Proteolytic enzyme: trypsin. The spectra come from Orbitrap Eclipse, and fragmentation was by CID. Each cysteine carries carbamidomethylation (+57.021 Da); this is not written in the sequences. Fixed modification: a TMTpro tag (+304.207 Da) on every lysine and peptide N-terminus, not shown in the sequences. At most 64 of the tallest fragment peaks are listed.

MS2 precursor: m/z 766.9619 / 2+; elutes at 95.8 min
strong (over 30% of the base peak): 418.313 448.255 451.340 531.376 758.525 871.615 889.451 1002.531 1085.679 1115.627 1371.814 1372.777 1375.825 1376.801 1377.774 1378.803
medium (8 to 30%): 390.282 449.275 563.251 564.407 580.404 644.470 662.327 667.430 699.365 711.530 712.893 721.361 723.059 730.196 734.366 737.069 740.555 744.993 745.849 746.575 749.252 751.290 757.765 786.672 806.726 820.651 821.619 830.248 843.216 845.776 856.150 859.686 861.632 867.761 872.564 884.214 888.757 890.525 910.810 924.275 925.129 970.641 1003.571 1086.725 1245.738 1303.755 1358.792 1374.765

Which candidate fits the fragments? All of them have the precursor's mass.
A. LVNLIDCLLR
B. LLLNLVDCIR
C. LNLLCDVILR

B.

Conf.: 99%
Assigned peaks:
418.313	b1
531.376	b2
563.251	y4
644.470	b3
662.327	y5
758.525	b4
871.615	b5
889.451	y7
970.641	b6
1002.531	y8
1085.679	b7
1115.627	y9
1245.738	b8
1358.792	b9